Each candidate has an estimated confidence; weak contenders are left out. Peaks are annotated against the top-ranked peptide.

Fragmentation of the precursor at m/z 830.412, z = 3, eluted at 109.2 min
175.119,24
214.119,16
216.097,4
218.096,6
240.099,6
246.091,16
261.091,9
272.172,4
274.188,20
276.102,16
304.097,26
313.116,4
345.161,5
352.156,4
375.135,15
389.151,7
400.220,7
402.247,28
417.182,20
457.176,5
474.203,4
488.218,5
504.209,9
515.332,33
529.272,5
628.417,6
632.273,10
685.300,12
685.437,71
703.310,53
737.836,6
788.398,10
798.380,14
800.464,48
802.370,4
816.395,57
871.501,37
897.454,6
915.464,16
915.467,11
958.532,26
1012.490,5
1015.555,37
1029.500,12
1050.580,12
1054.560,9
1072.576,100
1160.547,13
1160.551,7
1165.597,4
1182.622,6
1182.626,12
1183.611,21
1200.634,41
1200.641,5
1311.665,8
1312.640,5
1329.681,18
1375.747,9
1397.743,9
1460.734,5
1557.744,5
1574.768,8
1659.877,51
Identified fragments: no ion series assigned
Shortlist: unknown
Observed mass: 2488.214 Da

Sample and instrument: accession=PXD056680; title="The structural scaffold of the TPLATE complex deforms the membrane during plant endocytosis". This sample is of Arabidopsis thaliana origin. Digestion was done with trypsin. The data were collected using HCD fragmentation.